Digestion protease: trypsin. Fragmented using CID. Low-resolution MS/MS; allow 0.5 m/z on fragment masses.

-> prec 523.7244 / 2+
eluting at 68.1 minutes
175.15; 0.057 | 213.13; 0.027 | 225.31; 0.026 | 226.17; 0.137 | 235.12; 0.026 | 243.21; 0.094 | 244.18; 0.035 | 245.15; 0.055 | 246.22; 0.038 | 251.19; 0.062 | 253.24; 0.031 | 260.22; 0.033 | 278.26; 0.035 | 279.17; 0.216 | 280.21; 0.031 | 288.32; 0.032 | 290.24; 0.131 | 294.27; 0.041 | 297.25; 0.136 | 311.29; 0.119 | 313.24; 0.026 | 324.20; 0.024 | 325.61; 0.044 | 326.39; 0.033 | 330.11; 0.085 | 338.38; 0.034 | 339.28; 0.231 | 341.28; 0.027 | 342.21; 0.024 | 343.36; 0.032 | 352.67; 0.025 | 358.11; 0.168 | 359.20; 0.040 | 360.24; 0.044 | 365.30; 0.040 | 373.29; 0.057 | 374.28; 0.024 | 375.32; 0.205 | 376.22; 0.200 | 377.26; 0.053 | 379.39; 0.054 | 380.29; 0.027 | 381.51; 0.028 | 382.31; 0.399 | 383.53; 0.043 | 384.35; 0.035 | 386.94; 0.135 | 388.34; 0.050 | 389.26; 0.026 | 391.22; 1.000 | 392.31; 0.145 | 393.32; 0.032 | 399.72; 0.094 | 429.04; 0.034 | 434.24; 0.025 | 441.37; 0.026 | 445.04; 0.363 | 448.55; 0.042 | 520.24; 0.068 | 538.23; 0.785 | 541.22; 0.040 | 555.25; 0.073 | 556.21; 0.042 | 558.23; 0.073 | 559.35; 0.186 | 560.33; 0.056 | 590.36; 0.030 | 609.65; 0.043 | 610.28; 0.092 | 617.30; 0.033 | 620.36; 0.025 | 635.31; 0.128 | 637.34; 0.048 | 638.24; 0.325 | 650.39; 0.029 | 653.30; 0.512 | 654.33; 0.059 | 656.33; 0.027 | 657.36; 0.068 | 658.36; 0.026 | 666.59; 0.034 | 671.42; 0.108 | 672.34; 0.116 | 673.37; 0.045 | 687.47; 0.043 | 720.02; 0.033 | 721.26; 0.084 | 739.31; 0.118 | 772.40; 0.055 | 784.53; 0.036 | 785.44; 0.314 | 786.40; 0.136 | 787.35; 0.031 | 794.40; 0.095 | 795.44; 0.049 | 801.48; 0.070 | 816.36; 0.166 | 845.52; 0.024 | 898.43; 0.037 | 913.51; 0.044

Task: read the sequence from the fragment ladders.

Precursor neutral mass is 1045.434 Da (m/z 523.7244, charge state 2+).

Beginning at water plus a proton (19.018), read the y ions from the C-terminus:
y1 175.15: +156.13 = R
y2 290.24: +115.09 = D
y3 391.22: +100.98 = T
y4 538.23: +147.01 = F
y5 653.30: +115.07 = D
y6 816.36: +163.06 = Y
Gap from the last y ion to MH+: 230.08 = perhaps D + D, or E + T, or M + V (order unknown)

Result: <gap 230.08>YDFTDR, incomplete where a mass is shown.

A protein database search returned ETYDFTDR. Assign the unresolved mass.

230.08: ET, 230.090 by calculation
Total: 1045.435 Da calculated, 1045.434 Da from the precursor.

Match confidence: high, 99%
Annotated peaks: y1 = 175.15 | b2-H2O = 213.13 | y2 = 290.24 | y3 = 391.22 | y3 isotope = 392.31 | y6-H2O++ = 399.72 | y4-H2O = 520.24 | y4 = 538.23 | y5-H2O = 635.31 | b5-H2O = 638.24 | y5 = 653.30 | y5 isotope = 654.33 | b5 = 656.33 | b6-H2O = 739.31 | y6 = 816.36